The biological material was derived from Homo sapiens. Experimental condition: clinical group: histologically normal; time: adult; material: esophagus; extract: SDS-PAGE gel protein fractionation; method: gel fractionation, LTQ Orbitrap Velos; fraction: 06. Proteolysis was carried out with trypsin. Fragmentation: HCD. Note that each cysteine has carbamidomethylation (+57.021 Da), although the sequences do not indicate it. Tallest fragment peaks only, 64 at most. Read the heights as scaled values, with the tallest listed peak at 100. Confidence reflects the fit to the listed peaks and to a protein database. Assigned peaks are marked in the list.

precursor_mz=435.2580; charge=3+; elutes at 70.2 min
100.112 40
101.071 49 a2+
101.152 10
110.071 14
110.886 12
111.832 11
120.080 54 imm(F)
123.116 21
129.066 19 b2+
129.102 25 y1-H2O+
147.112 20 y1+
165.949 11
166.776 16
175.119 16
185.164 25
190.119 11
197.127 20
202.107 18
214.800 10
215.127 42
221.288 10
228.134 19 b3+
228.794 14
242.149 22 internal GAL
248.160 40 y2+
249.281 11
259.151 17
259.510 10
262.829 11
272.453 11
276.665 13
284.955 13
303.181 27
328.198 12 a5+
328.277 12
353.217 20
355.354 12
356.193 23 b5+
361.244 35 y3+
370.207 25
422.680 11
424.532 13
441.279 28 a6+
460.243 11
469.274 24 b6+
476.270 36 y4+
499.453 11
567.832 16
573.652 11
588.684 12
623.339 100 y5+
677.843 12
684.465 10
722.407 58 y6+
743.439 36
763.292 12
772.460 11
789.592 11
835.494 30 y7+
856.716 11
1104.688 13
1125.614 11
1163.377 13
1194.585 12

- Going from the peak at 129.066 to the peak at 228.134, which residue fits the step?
  Observed difference: 99.068. Matching residue: valine (V). Residue mass: 99.068.

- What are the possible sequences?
  GAVGALLVFDLTK
Confidence: 0.99